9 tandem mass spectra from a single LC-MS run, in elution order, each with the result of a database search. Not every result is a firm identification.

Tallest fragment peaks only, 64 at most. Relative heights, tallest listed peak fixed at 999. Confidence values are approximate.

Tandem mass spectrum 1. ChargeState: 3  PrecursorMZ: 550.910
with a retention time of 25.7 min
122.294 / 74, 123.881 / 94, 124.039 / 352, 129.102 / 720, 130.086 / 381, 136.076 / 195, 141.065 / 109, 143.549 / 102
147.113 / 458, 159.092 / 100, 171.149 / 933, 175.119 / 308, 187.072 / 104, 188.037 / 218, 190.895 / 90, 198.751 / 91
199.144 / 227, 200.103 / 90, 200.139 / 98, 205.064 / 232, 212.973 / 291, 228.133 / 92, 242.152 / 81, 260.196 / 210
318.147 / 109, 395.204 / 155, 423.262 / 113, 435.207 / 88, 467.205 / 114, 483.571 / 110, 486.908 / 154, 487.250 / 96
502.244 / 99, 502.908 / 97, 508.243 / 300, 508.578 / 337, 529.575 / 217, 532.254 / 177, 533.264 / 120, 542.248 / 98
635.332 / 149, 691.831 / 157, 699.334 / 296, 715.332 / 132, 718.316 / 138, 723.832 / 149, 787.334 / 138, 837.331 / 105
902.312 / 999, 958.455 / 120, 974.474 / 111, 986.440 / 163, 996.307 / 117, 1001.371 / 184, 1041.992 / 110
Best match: GM[+15.9949]LREDSMM[+31.9898]EYLK [fairly confident]; alternatively GM[+15.9949]LREDSM[+31.9898]MEYLK [doubtful]
Positional isomers that this scan does not fully resolve.
Share of listed intensity explained: 31%; Cleavages seen: 7 of 12
Peak labels, assuming the first: 129.102 is y1-H2O, 130.086 is y1-NH3, 136.076 is imm(Y), 141.065 is b2-CH4SO, 147.113 is y1, 205.064 is b2, 260.196 is y2, 318.147 is b3, 423.262 is y3, 467.205 is y7^2, 529.575 is p-CH4SO^3, 715.332 is y5, 718.316 is b6, 723.832 is y11^2, 787.334 is b7-H2O

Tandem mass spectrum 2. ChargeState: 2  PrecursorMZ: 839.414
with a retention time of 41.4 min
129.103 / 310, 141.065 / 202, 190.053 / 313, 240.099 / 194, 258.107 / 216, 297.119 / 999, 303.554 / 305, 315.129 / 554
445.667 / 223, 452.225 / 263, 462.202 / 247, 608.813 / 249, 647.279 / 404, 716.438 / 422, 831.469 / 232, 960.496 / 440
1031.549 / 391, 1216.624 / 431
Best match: [+27.9949]-AASGFNAAEDAQTLRK [tentative]
Peak labels: 129.103 is y1-H2O, 240.099 is b3-H2O, 258.107 is b3, 297.119 is b4-H2O, 315.129 is b4, 462.202 is b5, 608.813 is y11^2, 647.279 is b7, 716.438 is y6, 831.469 is y7, 960.496 is y8, 1031.549 is y9, 1216.624 is y11

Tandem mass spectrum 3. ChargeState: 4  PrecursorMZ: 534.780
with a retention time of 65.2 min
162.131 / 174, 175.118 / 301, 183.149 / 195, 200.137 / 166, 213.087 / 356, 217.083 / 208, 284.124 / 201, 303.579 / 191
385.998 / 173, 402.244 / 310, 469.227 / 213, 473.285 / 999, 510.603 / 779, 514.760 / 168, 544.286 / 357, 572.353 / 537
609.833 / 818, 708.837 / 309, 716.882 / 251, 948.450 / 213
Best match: DENPKQHVPLEEFVANLR picked at isotope +1 [fairly confident]
Share of listed intensity explained: 48%; Cleavages seen: 6 of 17
Peak labels: 175.118 is y1, 217.083 is a2, 284.124 is b5-NH3^2, 402.244 is y3, 469.227 is int. PLEE, 473.285 is y4, 572.353 is y5, 708.837 is b12^2, 948.450 is b8

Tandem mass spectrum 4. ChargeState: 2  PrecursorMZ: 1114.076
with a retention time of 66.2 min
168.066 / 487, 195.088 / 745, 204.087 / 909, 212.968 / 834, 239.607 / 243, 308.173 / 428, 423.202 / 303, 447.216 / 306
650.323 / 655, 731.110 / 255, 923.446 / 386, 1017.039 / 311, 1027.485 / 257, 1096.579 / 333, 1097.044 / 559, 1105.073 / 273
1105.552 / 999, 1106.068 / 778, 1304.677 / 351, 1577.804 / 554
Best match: GHLDNISNNLLIGAINVENGK and a sodium ion in place of a proton (+21.982 Da), position not fixed by the fragments [tentative]
Peak labels: 195.088 is b2, 308.173 is b3, 423.202 is b4, 650.323 is b6, 923.446 is y9, 1017.039 is y19^2, 1105.073 is p-H2O^2, 1105.552 is p-NH3^2, 1304.677 is b12, 1577.804 is y15

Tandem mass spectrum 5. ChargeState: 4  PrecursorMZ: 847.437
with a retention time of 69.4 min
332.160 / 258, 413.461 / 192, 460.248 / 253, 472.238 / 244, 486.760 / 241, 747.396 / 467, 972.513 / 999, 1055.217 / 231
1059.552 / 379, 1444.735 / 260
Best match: LLQEALEAEERGGTPAYLPSSLSPQSSLPTSR picked at isotope +2 [tentative]
Peak labels: 332.160 is int. PAY, 460.248 is y4, 472.238 is int. PSSLS, 486.760 is y9^2, 747.396 is y7, 972.513 is y9, 1059.552 is y10

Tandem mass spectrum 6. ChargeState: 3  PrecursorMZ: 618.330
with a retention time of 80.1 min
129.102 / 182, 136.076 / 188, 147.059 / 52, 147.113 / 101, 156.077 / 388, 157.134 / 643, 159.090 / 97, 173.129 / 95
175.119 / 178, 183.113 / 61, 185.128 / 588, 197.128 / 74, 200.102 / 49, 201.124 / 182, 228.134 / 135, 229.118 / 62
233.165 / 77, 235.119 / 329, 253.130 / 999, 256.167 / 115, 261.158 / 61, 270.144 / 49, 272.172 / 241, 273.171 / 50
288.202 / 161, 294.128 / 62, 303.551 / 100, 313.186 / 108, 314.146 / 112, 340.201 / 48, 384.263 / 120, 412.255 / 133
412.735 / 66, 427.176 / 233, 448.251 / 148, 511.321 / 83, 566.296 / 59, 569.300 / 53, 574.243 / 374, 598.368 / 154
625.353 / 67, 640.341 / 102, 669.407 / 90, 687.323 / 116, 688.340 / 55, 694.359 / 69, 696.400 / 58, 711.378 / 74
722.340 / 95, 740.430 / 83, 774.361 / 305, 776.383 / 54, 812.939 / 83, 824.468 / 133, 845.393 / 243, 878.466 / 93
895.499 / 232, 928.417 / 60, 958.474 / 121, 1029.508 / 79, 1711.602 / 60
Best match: ALAGVVNAQALASIFC[+71.0371]PH [confident]
Share of listed intensity explained: 67%; Cleavages seen: 15 of 17
Peak labels: 156.077 is y1, 157.134 is a2, 173.129 is int. SI-CO, 183.113 is int. SI-H2O, 185.128 is b2, 200.102 is int. AQ, 201.124 is int. SI, 228.134 is int. AGV, 233.165 is int. IF-CO, 235.119 is y2-H2O, 253.130 is y2, 256.167 is b3, 261.158 is int. IF, 313.186 is b4, 314.146 is int. NAQ, 384.263 is a5, 412.255 is b5, 427.176 is y3, 511.321 is b6, 574.243 is y4, 687.323 is y5, 696.400 is b8, 774.361 is y6, 824.468 is b9, 845.393 is y7, 878.466 is b10-NH3, 895.499 is b10, 958.474 is y8, 1029.508 is y9

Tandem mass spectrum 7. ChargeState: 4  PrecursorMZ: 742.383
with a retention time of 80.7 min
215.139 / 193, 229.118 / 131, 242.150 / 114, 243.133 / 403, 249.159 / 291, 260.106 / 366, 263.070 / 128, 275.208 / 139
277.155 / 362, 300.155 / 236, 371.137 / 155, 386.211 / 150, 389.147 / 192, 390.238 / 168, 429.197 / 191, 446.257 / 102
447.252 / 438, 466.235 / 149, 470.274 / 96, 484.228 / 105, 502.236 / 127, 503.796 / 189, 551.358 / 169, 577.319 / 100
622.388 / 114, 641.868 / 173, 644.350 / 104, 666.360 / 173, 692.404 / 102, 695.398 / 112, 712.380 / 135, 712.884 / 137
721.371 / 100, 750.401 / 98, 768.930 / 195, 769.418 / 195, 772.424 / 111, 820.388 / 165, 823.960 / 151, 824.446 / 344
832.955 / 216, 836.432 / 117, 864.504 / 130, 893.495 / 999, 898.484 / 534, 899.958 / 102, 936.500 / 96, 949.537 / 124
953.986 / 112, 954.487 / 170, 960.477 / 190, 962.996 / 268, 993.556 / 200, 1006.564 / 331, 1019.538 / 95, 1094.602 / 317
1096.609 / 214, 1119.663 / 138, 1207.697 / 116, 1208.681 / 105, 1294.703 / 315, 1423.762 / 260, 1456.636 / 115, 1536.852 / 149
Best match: GPLMVNSNYFAM[+15.9949]DLLYIIPTHIQAAR picked at isotope +2 [doubtful]; alternatively GPLM[+15.9949]VNSNYFAMDLLYIIPTHIQAAR picked at isotope +2 [doubtful]
Positional isomers that this scan does not fully resolve.
Peak labels, assuming the first: 447.252 is y8^2, 503.796 is y9^2, 641.868 is y11^2, 695.398 is y6, 893.495 is y8, 1119.663 is y10, 1456.636 is b13

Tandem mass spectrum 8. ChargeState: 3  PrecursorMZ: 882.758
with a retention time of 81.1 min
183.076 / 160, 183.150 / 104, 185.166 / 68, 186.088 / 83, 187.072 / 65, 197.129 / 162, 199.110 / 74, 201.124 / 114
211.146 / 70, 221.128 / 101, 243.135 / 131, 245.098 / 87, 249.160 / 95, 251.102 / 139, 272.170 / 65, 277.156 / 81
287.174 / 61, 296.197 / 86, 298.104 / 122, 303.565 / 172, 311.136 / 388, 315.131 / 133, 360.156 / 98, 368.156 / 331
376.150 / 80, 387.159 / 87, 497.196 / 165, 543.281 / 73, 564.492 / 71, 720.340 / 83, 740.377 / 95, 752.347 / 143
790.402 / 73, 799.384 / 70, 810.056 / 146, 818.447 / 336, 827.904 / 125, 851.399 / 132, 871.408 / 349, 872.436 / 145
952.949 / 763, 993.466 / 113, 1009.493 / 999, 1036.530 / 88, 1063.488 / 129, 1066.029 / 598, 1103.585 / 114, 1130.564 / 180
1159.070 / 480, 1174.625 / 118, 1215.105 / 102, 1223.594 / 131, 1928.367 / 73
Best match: EAQGEILYSANFLEWFSEEARR picked at isotope +1 [fairly confident]
Share of listed intensity explained: 60%; Cleavages seen: 7 of 21
Peak labels: 183.076 is b2-H2O, 186.088 is int. QG, 187.072 is int. GE, 243.135 is int. EI, 249.160 is int. LY-CO, 251.102 is int. YS, 277.156 is int. LY, 311.136 is b3-H2O, 315.131 is int. QGE, 368.156 is b4-H2O, 497.196 is b5-H2O, 827.904 is y13^2, 871.408 is y14^2, 952.949 is y15^2, 1009.493 is y16^2, 1063.488 is y8-NH3, 1066.029 is y17^2, 1130.564 is y18^2, 1159.070 is y19^2

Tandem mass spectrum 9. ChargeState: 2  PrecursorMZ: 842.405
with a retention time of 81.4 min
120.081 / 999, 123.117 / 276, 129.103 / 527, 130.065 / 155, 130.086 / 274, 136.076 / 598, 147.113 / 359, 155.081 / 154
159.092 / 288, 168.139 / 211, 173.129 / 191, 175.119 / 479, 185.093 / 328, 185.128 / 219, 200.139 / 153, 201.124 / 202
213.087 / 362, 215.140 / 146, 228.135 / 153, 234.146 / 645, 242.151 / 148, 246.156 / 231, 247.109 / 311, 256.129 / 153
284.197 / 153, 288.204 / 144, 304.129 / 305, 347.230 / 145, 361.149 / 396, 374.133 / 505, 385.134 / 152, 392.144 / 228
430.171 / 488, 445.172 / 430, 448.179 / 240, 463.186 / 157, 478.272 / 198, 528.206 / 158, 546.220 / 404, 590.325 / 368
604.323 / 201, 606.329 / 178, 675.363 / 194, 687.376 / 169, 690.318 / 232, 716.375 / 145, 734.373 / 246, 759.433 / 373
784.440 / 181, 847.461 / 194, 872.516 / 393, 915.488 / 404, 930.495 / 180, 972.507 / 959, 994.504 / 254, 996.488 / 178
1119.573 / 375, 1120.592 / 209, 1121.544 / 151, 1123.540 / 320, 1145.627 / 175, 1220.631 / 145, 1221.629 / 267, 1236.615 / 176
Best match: [+27.9949]-FAGGSLEM[+15.9949]LQQMISK [fairly confident]
Share of listed intensity explained: 36%; Cleavages seen: 13 of 14
Peak labels: 120.081 is imm(F), 129.103 is y1-H2O, 130.086 is y1-NH3, 147.113 is y1, 234.146 is y2, 247.109 is b2, 304.129 is b3, 347.230 is y3, 361.149 is b4, 430.171 is b5-H2O, 448.179 is b5, 478.272 is y4, 606.329 is y5, 690.318 is b7, 716.375 is y6-H2O, 734.373 is y6, 847.461 is y7, 994.504 is y8, 1123.540 is y9, 1236.615 is y10

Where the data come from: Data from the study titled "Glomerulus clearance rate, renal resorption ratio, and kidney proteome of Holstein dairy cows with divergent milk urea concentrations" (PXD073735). The biological material was derived from Bos taurus. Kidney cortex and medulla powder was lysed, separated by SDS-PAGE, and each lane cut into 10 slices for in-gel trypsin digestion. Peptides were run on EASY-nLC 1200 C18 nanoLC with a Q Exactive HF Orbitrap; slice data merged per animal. Conditions of this sample: strain: German Holstein; material: kidney cortex and medulla; medium: total mixed ration, 15% crude protein. Proteolysis was carried out with trypsin. Instrument of acquisition: Q Exactive HF.